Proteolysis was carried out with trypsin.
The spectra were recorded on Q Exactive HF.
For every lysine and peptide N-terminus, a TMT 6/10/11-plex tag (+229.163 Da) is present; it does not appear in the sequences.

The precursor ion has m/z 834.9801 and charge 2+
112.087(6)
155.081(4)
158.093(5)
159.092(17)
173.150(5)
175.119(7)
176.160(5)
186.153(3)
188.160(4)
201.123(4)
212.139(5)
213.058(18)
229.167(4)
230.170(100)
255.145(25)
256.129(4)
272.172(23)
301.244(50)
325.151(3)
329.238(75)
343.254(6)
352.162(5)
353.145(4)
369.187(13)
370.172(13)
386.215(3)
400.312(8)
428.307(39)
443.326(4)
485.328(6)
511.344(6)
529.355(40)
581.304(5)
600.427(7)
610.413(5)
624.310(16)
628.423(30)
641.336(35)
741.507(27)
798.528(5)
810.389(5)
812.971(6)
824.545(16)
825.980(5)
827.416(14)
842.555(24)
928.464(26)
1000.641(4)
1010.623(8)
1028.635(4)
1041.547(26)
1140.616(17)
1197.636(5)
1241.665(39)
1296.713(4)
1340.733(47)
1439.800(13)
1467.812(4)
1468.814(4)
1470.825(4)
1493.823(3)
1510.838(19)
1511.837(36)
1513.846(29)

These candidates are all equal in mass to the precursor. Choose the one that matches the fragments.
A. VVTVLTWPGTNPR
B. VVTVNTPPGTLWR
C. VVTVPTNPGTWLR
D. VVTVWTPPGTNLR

VVTVLTWPGTNPR (A). Matched b and y fragment ions: 17 for A, 9 for B, 9 for C and 9 for D.

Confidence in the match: 99%
Fragment ions: 112.087 (imm R-NH3), 155.081 (internal PG), 158.093 (y1-NH3), 159.092 (imm W), 175.119 (y1), 201.123 (internal VT), 230.170 (intact tag), 255.145 (y2-NH3), 256.129 (internal PGT), 272.172 (y2), 301.244 (a1), 329.238 (b1), 369.187 (y3-NH3), 370.172 (internal PGTN), 386.215 (y3), 400.312 (a2), 428.307 (b2), 511.344 (b3-H2O), 529.355 (b3), 600.427 (a4), 610.413 (b4-H2O), 624.310 (y6-NH3), 628.423 (b4), 641.336 (y6), 741.507 (b5), 810.389 (y7-NH3), 824.545 (b6-H2O), 825.980 (prec-H2O(2+)), 827.416 (y7), 842.555 (b6), 928.464 (y8), 1000.641 (a7), 1010.623 (b7-H2O), 1028.635 (b7), 1041.547 (y9), 1140.616 (y10), 1241.665 (y11), 1340.733 (y12)